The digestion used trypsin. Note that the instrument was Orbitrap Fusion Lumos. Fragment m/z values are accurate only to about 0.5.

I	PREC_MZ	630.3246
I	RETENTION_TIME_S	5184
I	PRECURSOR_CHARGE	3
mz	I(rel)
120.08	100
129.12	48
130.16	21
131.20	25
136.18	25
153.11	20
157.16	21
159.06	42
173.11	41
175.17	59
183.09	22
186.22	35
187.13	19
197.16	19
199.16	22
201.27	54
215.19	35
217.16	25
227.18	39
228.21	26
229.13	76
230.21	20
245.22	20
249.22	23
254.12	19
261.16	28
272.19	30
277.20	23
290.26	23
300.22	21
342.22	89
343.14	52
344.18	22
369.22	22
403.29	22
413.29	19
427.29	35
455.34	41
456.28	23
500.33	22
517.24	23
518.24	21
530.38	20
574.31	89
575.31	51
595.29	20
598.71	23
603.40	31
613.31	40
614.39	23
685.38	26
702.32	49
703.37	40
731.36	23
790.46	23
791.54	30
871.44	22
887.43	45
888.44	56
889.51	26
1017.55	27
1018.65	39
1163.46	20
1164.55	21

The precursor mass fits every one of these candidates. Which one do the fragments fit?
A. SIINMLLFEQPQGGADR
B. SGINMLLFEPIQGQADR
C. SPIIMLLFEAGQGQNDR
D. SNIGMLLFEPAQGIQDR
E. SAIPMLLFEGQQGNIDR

Candidate E: SAIPMLLFEGQQGNIDR. Matched b and y ions per candidate: 5 for A, 3 for B, 2 for C, 2 for D and 13 for E.

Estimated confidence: 0.99
Ion assignments:
  120.08 imm F
  157.16 y1-H2O
  159.06 b2
  175.17 y1
  254.12 b3-H2O
  272.19 b3
  290.26 y2
  369.22 b4
  403.29 y3
  517.24 y4
  530.38 b10++
  574.31 y5
  595.29 b6-H2O
  613.31 b6
  685.38 y6-NH3
  702.32 y6
  791.54 b15-H2O++
  887.43 y8
  1163.46 y10